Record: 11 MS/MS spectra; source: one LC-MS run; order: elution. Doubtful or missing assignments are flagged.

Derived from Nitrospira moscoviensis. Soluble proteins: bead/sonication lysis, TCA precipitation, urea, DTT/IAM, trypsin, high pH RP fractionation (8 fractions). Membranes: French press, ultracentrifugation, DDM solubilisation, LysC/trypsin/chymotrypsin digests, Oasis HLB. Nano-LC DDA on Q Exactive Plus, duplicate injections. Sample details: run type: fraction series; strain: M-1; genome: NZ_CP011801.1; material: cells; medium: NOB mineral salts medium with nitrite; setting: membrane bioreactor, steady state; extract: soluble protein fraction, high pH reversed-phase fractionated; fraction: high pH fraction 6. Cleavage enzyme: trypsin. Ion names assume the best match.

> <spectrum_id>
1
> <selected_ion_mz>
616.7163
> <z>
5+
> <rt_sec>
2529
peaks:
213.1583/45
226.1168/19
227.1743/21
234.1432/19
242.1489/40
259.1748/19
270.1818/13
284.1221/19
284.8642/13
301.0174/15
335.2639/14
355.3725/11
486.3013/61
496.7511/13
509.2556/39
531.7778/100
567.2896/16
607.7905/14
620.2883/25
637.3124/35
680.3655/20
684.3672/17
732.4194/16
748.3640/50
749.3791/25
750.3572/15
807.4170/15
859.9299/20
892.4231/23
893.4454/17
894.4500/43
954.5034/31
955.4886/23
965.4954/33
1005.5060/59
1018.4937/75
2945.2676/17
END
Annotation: y2 +SK (234.1432); y5 +SST (509.2556); y6 +Q (637.3124); y8 +AV (807.4170); y9 +S (894.4500); b3 +AGI (242.1489); y6-NH3 (620.2883)
Proposed sequence: AGIQPGM[Oxidation]LTLHPQGIHHGPQPSAVQSSTSK selected as M+2
Chance of being right: 50%
Runners-up: AGIQP[Oxidation]GMLTLHPQGIHHGPQPSAVQSSTSK selected as M+2 5%

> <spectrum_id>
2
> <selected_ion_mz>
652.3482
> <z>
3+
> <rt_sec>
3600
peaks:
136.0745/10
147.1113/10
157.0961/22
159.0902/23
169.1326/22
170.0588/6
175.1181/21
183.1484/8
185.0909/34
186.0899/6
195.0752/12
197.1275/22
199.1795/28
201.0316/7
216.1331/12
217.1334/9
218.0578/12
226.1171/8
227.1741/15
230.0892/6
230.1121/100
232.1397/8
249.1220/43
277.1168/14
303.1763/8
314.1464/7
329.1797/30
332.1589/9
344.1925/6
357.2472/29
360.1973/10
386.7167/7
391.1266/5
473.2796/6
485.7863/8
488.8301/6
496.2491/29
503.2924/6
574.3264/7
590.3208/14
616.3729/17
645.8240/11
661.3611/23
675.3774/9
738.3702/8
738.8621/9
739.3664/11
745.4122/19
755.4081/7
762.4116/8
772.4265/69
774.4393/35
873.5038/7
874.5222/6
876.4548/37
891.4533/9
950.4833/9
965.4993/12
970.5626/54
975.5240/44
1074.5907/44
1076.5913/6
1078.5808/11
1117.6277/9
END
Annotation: y1 +K (147.1113); y3 +PL (357.2472); y6 +NYQ (762.4116); y7 +E (891.4533); y9 +II (1117.6277); b2 +GC[Carbamidomethyl] (218.0578); b9 (950.4833); immonium Y (136.0745)
Proposed sequence: GC[Carbamidomethyl]VLVHNGIIENYQPLK selected as M+1
Chance of being right: 60%

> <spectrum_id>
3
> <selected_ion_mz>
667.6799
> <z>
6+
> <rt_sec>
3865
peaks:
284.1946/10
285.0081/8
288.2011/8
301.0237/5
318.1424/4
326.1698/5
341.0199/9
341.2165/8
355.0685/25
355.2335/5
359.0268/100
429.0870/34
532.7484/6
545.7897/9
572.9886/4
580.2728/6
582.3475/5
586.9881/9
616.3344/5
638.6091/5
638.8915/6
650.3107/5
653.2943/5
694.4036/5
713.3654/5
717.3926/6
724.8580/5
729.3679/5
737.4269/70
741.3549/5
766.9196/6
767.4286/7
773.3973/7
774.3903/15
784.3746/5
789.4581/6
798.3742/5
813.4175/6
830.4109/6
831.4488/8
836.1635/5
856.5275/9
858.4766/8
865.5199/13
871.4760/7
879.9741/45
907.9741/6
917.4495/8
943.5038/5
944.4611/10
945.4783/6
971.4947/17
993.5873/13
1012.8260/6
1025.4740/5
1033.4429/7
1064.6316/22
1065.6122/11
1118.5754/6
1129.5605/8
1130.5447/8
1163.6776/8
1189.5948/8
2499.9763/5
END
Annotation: y7 (737.4269); y8 +K (865.5199); y9 +Q (993.5873); y10 +A (1064.6316); y11 +V (1163.6776); y11 2+ (582.3475); y12 2+ +L (638.8915); y13-NH3 2+ (694.4036); b14-NH3 2+ (741.3549); LVA internal (284.1946); LQV internal (341.2165)
Proposed sequence: LASTLQVLHYDEGAHEGGHGSVYTAQLVAQKPARPSPL selected as M+3
Chance of being right: 55%

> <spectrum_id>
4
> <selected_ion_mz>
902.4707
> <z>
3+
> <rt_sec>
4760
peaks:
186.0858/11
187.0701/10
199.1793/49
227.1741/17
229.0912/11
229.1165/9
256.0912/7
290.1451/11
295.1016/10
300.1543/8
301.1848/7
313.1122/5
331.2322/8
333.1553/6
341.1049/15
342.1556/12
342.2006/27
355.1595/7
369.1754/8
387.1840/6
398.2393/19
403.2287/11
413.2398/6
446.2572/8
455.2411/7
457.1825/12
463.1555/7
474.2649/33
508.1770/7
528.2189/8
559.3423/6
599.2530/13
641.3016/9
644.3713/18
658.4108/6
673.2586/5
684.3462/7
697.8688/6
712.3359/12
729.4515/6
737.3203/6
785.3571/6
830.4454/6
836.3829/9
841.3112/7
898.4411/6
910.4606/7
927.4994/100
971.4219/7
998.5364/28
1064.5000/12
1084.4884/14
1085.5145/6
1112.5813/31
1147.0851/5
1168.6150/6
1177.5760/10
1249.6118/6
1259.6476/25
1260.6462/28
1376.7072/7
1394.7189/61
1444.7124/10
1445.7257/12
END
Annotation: y3 +LAK (331.2322); y4 +D (446.2572); y5 +I (559.3423); y6 +V (658.4108); y7 +A (729.4515); y14 (1394.7189); y14 2+ (697.8688); b2 +IL (227.1741); b3 +D (342.2006); b4 +A (413.2398); y14-H2O (1376.7072); a2 (199.1793); LDA internal (300.1543); GFH internal (342.1556); LDAS internal (387.1840); GFHI internal (455.2411); DGFH internal (457.1825)
Proposed sequence: ILDASVAADGFHIPEGTSGHAVIDLAK selected as M+1
Chance of being right: 90%
PTMs: none; Formula: C120H190N32O39

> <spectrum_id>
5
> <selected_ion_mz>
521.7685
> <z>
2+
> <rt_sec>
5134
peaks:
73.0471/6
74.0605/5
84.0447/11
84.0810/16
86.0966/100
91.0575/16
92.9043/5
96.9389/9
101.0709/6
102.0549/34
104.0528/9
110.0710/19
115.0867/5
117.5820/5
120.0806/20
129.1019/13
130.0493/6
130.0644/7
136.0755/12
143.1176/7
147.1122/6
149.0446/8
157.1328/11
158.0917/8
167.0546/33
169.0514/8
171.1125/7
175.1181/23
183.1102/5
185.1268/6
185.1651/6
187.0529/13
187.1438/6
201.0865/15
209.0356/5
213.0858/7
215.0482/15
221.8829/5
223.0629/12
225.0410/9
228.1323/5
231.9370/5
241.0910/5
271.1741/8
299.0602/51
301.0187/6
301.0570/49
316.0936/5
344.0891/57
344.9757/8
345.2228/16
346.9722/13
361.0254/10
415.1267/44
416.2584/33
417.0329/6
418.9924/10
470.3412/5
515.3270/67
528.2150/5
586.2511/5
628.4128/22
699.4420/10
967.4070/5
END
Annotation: y1 +R (175.1181); y3 +GL (345.2228); y4 +A (416.2584); y5 +V (515.3270); y6 +I (628.4128); y7 +A (699.4420); b2 +C[Pyro-carbamidomethyl]A (215.0482); b3 +E (344.0891); b4 +A (415.1267); b5 +I (528.2150); y1-NH3 (158.0917); y2-NH3 (271.1741); a2 (187.0529); a3 (316.0936); VA-CO internal (143.1176); AI-CO internal (157.1328); VA internal (171.1125); AI internal (185.1268); AE internal (201.0865); VAG internal (228.1323); immonium E-H2O (84.0447); immonium L/I (86.0966); immonium E (102.0549)
Proposed sequence: C[Pyro-carbamidomethyl]AEAIVAGLR
Chance of being right: 75%

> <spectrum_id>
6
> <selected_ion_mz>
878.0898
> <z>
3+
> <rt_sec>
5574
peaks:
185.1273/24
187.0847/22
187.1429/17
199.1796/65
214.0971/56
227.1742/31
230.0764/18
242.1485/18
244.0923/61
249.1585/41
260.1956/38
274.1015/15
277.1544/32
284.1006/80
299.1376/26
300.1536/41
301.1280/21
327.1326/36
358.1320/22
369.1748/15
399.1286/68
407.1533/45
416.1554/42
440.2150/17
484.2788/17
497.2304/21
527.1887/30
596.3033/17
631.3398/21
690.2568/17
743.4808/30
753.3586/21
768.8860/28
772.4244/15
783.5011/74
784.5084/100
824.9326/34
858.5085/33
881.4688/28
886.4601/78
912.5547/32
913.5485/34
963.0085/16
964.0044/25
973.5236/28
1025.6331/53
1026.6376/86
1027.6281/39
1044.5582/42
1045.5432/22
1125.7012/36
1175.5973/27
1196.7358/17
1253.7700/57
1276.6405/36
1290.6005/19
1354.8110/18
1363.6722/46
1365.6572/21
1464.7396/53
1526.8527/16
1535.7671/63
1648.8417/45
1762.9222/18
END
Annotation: y2 +LK (260.1956); y6 (743.4808); y7 +D (858.5085); y8 +D (973.5236); y9 +A (1044.5582); y10 +M (1175.5973); y11 +T (1276.6405); y12 +S (1363.6722); y13 +T (1464.7396); y14 +A (1535.7671); y15 +L (1648.8417); y15 2+ (824.9326); y16 2+ +I (881.4688); y17 2+ +Y (963.0085); b2 +WN (301.1280); b3 +D (416.1554); b2-NH3 (284.1006); b3-NH3 (399.1286); b4-NH3 (527.1887); b5-NH3 (690.2568); NDQ internal (358.1320); DQY internal (407.1533); YYI internal (440.2150)
Proposed sequence: WNDQYYILATSTMADDRVEVLK selected as M+1
Chance of being right: 95%
PTMs: none; Formula: C117H179N29O38S

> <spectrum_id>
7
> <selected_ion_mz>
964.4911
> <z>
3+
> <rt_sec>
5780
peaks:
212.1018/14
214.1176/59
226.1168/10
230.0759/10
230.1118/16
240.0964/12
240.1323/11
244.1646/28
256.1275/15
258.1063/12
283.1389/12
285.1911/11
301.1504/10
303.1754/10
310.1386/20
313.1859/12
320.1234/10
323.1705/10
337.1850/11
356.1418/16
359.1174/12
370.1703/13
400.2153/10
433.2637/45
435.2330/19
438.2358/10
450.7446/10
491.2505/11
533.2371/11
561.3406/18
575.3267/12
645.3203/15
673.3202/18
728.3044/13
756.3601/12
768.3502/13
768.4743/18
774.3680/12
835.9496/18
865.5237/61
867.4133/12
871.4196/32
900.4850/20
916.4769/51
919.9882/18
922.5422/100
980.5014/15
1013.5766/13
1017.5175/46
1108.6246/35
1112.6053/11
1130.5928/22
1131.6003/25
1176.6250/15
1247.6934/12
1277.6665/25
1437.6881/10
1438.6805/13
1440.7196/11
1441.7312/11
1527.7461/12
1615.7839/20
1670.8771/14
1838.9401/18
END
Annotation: y2 +QR (303.1754); y7 (768.4743); y8 +P (865.5237); y8 2+ (433.2637); y9 +G (922.5422); y10 +W (1108.6246); b6 (768.3502); b8 +VL (980.5014); b12 (1437.6881); PAA internal (240.1323); GPPA internal (323.1705); PPAA internal (337.1850); NDE internal (359.1174); PQHIV internal (575.3267); b12 M+1 (1438.6805)
Proposed sequence: EYPQHIVLVNDELC[Carbamidomethyl]AWGPPAAILQR selected as M+2
Chance of being right: 80%
Runners-up: EYPQHIVLVN[Deamidated]DELC[Carbamidomethyl]AWGPPAAILQR selected as M+1 10%

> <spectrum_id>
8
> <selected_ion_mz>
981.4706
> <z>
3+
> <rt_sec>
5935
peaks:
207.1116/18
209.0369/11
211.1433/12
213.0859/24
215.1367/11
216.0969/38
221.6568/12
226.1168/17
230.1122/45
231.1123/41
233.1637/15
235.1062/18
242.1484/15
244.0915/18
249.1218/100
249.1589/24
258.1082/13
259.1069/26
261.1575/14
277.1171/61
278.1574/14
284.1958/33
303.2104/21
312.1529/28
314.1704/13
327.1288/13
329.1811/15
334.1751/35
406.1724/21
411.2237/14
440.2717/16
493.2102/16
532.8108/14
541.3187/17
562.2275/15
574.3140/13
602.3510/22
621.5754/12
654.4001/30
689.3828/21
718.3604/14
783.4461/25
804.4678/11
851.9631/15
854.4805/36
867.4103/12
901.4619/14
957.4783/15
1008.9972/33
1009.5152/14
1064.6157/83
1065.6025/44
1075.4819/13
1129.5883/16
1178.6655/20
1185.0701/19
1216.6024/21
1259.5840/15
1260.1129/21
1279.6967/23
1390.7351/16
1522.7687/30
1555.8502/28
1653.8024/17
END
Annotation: y2 +KR (303.2104); y3 +H (440.2717); y4 +T (541.3187); y5 +I (654.4001); y6 +E (783.4461); y7 +A (854.4805); y9 +PL (1064.6157); y9 2+ (532.8108); y10 +N (1178.6655); y11 +T (1279.6967); y13 +DQ (1522.7687); y17 2+ (1008.9972); y21 2+ (1216.6024); y22 2+ +S (1260.1129); b2 +EF (277.1171); y12-NH3 (1390.7351); b2-H2O (259.1069); b3-H2O (406.1724); b4-H2O (493.2102); a2 (249.1218); FS-CO internal (207.1116); PL internal (211.1433); IT internal (215.1367); SQ internal (216.0969); QT internal (230.1122); FS internal (235.1062); QL internal (242.1484); DQ internal (244.0915); LAE internal (314.1704); SQL internal (329.1811); PLAE internal (411.2237)
Proposed sequence: EFFSSSQLSQ[Deamidated]FMDQTNPLAEITHKR
Chance of being right: 60%
Runners-up: EFFSSSQLSQFMDQ[Deamidated]TNPLAEITHKR 20%; EFFSSSQ[Deamidated]LSQFMDQTNPLAEITHKR 5%

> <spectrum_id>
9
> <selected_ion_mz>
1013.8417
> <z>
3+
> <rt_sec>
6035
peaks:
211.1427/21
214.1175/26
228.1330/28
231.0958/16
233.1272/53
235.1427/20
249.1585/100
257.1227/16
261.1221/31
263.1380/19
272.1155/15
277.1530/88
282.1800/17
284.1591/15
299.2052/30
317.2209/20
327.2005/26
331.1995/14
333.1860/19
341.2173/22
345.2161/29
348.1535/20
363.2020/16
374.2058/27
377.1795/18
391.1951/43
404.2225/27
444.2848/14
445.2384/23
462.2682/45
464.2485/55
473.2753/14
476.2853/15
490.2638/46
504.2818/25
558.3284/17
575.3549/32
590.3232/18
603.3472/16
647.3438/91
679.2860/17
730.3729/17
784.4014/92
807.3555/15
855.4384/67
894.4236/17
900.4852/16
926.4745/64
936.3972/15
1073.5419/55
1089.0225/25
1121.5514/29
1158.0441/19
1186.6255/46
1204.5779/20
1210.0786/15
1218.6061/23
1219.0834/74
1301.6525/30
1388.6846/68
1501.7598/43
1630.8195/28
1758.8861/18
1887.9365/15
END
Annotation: y3 +SAR (333.1860); y4 +A (404.2225); y6 +SV (590.3232); y7 +G (647.3438); y8 +H (784.4014); y9 +A (855.4384); y10 +A (926.4745); y11 +F (1073.5419); y12 +L (1186.6255); y13 +D (1301.6525); y14 +S (1388.6846); y15 +L (1501.7598); y16 +Q[Deamidated] (1630.8195); y21 2+ (1089.0225); y23 2+ +PY (1219.0834); b2 +IY (277.1530); b5 +VGG (490.2638); b6 +L (603.3472); y23-H2O 2+ (1210.0786); a2 (249.1585); a5 (462.2682); a6 (575.3549); LP internal (211.1427); VGG internal (214.1175); GGL internal (228.1330); TE internal (231.0958); PY-CO internal (233.1272); YV-CO internal (235.1427); PY internal (261.1221); YV internal (263.1380); VGGL internal (327.2005); PYS internal (348.1535); LPY internal (374.2058); YVGG internal (377.1795); PYSTTE internal (679.2860)
Proposed sequence: IYVGGLPYSTTEQQ[Deamidated]LSDLFAAHGSVASAR
Chance of being right: 55%
Runners-up: IYVGGLPYSTTEQ[Deamidated]QLSDLFAAHGSVASAR 20%; IYVGGLPYSTTEQQLSDLFAAHGSVASAR selected as M+1 10%

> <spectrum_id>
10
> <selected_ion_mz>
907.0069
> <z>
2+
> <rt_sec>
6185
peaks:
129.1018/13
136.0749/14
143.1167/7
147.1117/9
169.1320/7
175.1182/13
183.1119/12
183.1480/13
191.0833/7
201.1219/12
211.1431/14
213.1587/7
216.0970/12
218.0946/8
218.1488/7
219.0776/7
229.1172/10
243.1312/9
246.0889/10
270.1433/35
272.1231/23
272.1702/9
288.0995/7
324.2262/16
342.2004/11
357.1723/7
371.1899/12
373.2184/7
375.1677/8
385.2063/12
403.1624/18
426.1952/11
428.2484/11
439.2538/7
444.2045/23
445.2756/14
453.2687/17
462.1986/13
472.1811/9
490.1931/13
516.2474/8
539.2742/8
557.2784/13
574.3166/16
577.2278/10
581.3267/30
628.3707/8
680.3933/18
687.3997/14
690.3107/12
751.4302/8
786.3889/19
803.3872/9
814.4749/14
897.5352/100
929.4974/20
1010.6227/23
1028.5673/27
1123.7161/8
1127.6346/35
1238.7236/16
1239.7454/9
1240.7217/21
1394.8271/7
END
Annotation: y1 +K (147.1117); y2 +A (218.1488); y4 +QV (445.2756); y5 +E (574.3166); y6 +L (687.3997); y8 +PI (897.5352); y9 +L (1010.6227); y10 +L (1123.7161); y11 +D (1238.7236); y12 +K[Formyl] (1394.8271); b2 +IS (201.1219); b6 (690.3107); b7 +L (803.3872); y1-H2O (129.1018); y4-NH3 (428.2484); b2-H2O (183.1119); b3-H2O (270.1433); b5-H2O (557.2784); LLP internal (324.2262); DLL internal (342.2004); EQV internal (357.1723); LEQ internal (371.1899); SMK[Formyl] internal (375.1677); K[Formyl]DL internal (385.2063); MK[Formyl]D internal (403.1624); DLLP internal (439.2538); PILE internal (453.2687); SSMK[Formyl] internal (462.1986); SMK[Formyl]D internal (490.1931); MK[Formyl]DL internal (516.2474); PILEQ internal (581.3267); PILEQV internal (680.3933)
Proposed sequence: ISSMK[Formyl]DLLPILEQVAK
Chance of being right: 90%
PTMs: formylation on K5; Formula: C81H141N19O25S; Precursor mass error: -4.1 ppm

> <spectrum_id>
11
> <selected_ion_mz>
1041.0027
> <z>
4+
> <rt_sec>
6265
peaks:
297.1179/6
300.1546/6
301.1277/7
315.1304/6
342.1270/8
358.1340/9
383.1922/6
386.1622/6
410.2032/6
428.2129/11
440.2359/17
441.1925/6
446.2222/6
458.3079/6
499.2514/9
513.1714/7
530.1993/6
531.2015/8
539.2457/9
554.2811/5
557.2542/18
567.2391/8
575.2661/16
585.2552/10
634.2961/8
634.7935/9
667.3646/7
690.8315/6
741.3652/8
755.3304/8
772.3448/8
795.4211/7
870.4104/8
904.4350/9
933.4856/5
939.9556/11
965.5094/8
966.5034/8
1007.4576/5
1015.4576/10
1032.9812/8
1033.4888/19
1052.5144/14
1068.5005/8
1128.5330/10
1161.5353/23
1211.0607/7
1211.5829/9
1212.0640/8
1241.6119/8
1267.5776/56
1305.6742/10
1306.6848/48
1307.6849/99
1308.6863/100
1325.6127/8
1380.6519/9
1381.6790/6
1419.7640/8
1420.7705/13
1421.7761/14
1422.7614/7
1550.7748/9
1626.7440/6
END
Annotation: y3 +QHR (440.2359); y6 +SVD (741.3652); y7 +E (870.4104); y8 +H (1007.4576); y10 +PY (1267.5776); y10 2+ (634.2961); y11 +L (1380.6519); y11 2+ (690.8315); y13 +GL (1550.7748); y16 2+ +GAE (904.4350); y17 2+ +A (939.9556); y19 2+ +GE (1032.9812); y20 2+ +A (1068.5005); y22 2+ +GE (1161.5353); y23 2+ +V (1211.0607); b5 (446.2222); b6 +E (575.2661); b10 (1015.4576); b11 +L (1128.5330); b12 +L (1241.6119); b4-H2O (315.1304); b5-H2O (428.2129); b6-H2O (557.2542); ADL internal (300.1546); PED internal (342.1270); QAAD internal (386.1622); PEDV internal (441.1925); PEDVL internal (554.2811); PEDVLL internal (667.3646); y10 2+ M+1 (634.7935); y19 2+ M+1 (1033.4888)
Proposed sequence: SGSTLEPEDVLLQAADLVGEAGEAGAEGLLPYHESVDQHR selected as M+1
Chance of being right: 90%
PTMs: none; Formula: C178H279N49O66